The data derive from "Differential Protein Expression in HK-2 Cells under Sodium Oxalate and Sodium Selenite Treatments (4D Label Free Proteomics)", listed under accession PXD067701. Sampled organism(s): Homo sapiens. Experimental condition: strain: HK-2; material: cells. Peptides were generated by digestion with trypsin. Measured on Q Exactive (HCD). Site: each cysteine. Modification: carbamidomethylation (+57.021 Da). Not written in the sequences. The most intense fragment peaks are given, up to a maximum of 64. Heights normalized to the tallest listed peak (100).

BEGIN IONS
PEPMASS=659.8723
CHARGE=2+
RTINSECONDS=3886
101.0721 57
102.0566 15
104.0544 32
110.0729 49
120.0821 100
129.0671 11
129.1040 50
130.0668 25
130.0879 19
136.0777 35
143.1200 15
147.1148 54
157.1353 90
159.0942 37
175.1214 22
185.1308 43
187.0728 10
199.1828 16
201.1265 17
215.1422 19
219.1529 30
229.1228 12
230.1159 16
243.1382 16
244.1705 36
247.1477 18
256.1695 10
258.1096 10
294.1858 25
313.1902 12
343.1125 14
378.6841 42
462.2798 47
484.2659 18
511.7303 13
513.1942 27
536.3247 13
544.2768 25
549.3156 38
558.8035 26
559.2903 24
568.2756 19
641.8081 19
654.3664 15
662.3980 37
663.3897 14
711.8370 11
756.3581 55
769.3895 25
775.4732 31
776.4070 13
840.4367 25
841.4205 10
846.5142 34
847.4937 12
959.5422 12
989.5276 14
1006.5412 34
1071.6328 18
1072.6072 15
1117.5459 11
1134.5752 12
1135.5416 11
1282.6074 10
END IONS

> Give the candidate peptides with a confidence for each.
1) ALQCAILSPAFK: 99%

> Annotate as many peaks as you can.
{"147.11": "y(1) +K", "294.19": "y(2) +F", "462.28": "y(4) +PA", "549.32": "y(5) +S", "662.40": "y(6) +L", "775.47": "y(7) +I", "846.51": "y(8) +A", "1006.54": "y(9) +C", "185.13": "b(2) +AL", "313.19": "b(3) +Q", "129.10": "y(1)-H2O", "130.09": "y(1)-NH3", "989.53": "y(9)-NH3", "558.80": "y(10)-H2O^2+", "559.29": "y(10)-NH3^2+", "840.44": "b(8)-NH3", "157.14": "a(2)", "101.07": "Q immonium", "120.08": "F immonium"}

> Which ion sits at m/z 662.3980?
That peak, m/z 662.3980, is y(6): the last 6 residues (LSPAFK), charge 1+.

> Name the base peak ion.
Identity of m/z 120.0821: F immonium - the immonium ion of phenylalanine.